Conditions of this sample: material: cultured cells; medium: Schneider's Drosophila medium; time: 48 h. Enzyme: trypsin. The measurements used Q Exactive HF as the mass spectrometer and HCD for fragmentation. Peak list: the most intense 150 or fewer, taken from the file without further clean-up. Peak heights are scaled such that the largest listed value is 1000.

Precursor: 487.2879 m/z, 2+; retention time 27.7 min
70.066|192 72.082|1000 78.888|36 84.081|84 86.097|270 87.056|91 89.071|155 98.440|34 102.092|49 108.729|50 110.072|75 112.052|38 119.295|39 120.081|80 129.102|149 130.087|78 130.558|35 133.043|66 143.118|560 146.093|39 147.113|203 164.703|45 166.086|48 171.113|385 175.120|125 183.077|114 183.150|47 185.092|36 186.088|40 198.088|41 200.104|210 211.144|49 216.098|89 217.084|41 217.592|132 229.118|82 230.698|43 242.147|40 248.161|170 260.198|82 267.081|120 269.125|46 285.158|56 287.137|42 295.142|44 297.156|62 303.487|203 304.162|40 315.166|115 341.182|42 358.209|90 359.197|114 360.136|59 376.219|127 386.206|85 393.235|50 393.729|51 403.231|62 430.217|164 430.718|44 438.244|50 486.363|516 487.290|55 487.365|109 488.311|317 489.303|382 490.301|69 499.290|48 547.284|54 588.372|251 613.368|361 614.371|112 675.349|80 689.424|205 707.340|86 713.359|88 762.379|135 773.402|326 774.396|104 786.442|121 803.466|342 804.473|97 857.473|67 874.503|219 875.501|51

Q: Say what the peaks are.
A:
72.082: V immonium
86.097: L/I immonium
588.372: y5
689.424: y6
147.113: y1
248.161: y2
129.102: y1-H2O
315.166: int NVT
87.056: N immonium
358.209: a4
386.206: b4
84.081: K-NH3 immonium
130.087: y1-NH3
297.156: int NVT-H2O
285.158: b3
487.290: p++
499.290: b5
186.088: b2

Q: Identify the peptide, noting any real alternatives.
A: ANVTLINTK
Confidence: secure, 98%

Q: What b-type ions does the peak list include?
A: b2, b3, b4 and b5.

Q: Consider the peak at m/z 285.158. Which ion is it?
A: The ion observed at m/z 285.158 is b3. It represents the first 3 residues (ANV), charge 1+.

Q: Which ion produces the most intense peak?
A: mz=72.082; ion=V immonium; description=the immonium ion of valine

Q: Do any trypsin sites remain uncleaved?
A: No.